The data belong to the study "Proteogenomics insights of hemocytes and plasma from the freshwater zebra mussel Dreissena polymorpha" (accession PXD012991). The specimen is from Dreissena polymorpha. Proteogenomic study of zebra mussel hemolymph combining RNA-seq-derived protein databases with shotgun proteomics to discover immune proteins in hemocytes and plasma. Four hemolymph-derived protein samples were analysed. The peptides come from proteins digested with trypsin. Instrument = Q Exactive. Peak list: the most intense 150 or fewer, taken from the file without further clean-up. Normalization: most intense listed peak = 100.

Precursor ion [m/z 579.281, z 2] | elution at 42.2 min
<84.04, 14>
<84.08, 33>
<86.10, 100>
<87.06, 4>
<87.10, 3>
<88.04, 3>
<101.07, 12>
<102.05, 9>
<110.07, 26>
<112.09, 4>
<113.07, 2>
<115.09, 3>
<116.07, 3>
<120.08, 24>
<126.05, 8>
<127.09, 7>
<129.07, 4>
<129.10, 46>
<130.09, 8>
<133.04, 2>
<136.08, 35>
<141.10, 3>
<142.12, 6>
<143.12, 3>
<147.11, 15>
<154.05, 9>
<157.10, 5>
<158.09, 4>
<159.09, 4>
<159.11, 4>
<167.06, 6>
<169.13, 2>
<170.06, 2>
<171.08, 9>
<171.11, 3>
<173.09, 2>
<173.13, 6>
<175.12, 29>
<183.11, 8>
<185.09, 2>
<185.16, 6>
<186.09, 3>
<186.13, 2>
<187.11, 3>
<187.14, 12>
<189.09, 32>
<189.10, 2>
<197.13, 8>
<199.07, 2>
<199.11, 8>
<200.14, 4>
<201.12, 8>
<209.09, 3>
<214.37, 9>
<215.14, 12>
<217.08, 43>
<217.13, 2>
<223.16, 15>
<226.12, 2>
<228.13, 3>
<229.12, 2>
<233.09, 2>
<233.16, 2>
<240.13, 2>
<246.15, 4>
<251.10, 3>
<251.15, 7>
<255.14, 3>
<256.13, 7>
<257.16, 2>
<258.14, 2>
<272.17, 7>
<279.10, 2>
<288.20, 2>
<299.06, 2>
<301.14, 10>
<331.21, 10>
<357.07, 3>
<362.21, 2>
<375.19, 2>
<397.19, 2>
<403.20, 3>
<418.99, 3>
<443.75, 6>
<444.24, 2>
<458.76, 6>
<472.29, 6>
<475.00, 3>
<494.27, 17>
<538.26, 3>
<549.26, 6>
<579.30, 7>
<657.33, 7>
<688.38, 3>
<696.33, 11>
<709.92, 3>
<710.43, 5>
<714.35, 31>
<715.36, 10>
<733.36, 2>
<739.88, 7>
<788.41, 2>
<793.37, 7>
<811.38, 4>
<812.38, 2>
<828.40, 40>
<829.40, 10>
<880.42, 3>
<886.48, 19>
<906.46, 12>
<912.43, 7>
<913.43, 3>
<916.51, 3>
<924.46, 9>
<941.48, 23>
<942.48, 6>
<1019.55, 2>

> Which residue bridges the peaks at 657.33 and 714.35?
With a residue mass of 57.02, glycine (G) matches the gap of 57.02.

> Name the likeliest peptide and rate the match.
SELNGYYGVR [almost certain, 99%]

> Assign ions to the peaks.
86.10: imm L/I
217.08: b2
828.40: y7
136.08: imm Y
189.09: a2
714.35: y6
175.12: y1
941.48: y8
494.27: y4
84.04: imm E-H2O
715.36: y6 isotope
829.40: y7 isotope
331.21: y3
102.05: imm E
924.46: y8-NH3
657.33: y5
942.48: y8 isotope
112.09: imm R-NH3
87.06: imm N
158.09: y1-NH3
811.38: y7-NH3
87.10: imm L/I isotope
812.38: y7-NH3 isotope
199.07: b2-H2O
257.16: y2-NH3

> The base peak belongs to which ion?
The peak at m/z 86.10 belongs to imm L/I, i.e. the immonium ion of leucine or isoleucine.